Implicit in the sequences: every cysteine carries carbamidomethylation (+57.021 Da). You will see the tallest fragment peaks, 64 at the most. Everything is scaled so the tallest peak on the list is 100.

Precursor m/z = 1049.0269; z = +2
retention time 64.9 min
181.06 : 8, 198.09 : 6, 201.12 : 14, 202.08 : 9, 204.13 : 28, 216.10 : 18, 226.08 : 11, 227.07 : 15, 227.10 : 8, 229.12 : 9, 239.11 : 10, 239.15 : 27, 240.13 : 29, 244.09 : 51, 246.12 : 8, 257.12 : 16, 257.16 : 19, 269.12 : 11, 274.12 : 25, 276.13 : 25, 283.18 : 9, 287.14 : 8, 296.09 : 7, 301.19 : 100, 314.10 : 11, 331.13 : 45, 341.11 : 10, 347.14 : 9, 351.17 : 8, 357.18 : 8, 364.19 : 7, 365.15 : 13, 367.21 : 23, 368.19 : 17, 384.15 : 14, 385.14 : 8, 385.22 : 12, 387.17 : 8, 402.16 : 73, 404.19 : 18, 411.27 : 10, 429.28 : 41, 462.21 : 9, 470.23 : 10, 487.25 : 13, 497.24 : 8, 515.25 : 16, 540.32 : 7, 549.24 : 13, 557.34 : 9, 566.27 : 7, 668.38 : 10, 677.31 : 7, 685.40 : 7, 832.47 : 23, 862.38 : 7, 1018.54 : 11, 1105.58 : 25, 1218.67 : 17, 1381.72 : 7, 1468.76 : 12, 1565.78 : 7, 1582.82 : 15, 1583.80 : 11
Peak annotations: 204.13 is y2; 301.19 is y3; 429.28 is y4; 557.34 is y5; 685.40 is y6; 832.47 is y7; 1018.54 is y8; 1105.58 is y9; 1218.67 is y10; 1381.72 is y11; 1468.76 is y12; 1582.82 is y13; 287.14 is b3; 402.16 is b4; 515.25 is b5; 283.18 is y3-H2O; 411.27 is y4-H2O; 540.32 is y5-NH3; 668.38 is y6-NH3; 1565.78 is y13-NH3; 269.12 is b3-H2O; 384.15 is b4-H2O; 385.14 is b4-NH3; 497.24 is b5-H2O; 487.25 is a5; 198.09 is internal SQ-H2O; 201.12 is internal LS; 202.08 is internal NS; 216.10 is internal SQ; 229.12 is internal DI; 244.09 is internal QD; 246.12 is internal SW-CO; 257.12 is internal QQ; 257.16 is internal QK; 274.12 is internal SW; 276.13 is internal FQ; 331.13 is internal SQD; 347.14 is internal NSY-H2O; 357.18 is internal QDI; 364.19 is internal SYL; 365.15 is internal NSY; 385.22 is internal QQK; 404.19 is internal FQQ; 462.21 is internal WFQ; 549.24 is internal SWFQ
Peptide: ASQDINSYLSWFQQKPGK
Estimated probability: 0.99
Competing matches: -
Calculated mass: 2096.0327 Da | Precursor error: +3.1 ppm | Explained intensity: 78% | Backbone bonds with an ion: 14 of 17 | Stretches of unproven order: A1-Q3, G17-K18

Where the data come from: Protein digestion was performed with trypsin. Tandem mass spectra were obtained on Q Exactive by means of HCD fragmentation.